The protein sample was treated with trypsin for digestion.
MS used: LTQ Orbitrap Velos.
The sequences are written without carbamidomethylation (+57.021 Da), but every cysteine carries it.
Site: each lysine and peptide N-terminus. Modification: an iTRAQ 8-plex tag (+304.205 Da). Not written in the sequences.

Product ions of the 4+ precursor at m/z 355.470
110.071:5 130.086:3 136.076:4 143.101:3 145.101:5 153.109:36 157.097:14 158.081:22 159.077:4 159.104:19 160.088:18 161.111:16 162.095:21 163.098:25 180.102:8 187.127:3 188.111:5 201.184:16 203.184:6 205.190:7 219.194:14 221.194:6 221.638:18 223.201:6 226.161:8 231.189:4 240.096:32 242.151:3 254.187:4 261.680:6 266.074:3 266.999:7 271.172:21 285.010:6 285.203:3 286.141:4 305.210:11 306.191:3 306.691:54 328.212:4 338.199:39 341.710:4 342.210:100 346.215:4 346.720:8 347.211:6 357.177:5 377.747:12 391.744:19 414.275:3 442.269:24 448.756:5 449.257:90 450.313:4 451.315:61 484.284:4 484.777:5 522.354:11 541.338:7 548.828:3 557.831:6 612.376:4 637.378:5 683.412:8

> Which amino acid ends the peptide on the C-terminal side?
Residue: lysine (K).

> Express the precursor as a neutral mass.
Using (m/z − 1.00728) × 4, the mass is 1417.851 Da.

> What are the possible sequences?
HVAAVDAK - secure, 99%

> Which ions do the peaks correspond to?
110.071 immonium H, 221.638 b1++, 226.161 y1++, 242.151 int(VAA), 261.680 y2++, 271.172 b2++, 286.141 int(AVD), 305.210 intact tag, 306.691 b3++, 342.210 b4++, 357.177 int(AAVD), 391.744 b5++, 414.275 a1, 442.269 b1, 449.257 b6++, 451.315 y1, 484.777 b7++, 522.354 y2, 541.338 b2, 612.376 b3, 637.378 y3, 683.412 b4

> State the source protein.
Glyceraldehyde-3-phosphate dehydrogenase (GapC1, Q9M7R4), residues 369 to 376.

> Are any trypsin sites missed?
There are none.

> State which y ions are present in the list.
y1, y2 and y3.

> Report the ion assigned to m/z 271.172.
What appears at m/z 271.172 is b2++, namely the first 2 residues (HV), charge 2+.